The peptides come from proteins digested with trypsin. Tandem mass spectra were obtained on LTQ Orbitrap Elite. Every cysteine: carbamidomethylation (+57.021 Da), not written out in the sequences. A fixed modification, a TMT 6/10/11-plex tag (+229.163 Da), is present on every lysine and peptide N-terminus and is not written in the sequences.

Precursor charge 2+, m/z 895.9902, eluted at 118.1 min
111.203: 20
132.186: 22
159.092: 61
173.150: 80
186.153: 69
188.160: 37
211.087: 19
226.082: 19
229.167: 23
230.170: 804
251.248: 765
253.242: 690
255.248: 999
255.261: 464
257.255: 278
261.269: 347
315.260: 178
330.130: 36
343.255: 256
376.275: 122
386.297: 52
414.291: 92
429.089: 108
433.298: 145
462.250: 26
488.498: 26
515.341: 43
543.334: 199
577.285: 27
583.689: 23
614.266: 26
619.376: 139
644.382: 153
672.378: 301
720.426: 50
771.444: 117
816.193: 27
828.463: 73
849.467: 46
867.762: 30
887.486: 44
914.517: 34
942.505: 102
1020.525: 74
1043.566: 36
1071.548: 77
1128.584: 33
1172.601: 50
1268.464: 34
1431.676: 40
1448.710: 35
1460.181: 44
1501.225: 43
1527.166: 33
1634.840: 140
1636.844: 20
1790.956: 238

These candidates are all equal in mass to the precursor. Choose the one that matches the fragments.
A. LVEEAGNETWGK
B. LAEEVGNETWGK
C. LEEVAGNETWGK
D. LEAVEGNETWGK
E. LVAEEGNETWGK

Result: B, LAEEVGNETWGK. b and y ions that find a matching peak: 13 for A, 16 for B, 13 for C, 14 for D and 13 for E.

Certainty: secure, 99%
Fragment annotation: 159.092 -> imm(W), 230.170 -> cleaved tag, 315.260 -> a1, 330.130 -> int(AEE), 343.255 -> b1, 376.275 -> y1, 386.297 -> a2, 414.291 -> b2, 433.298 -> y2, 515.341 -> a3, 543.334 -> b3, 619.376 -> y3, 644.382 -> a4, 672.378 -> b4, 720.426 -> y4, 771.444 -> b5, 828.463 -> b6, 849.467 -> y5, 887.486 -> prec-NH3^2, 914.517 -> a7, 942.505 -> b7, 1020.525 -> y7, 1071.548 -> b8, 1172.601 -> b9, 1431.676 -> y11-NH3, 1448.710 -> y11, 1790.956 -> prec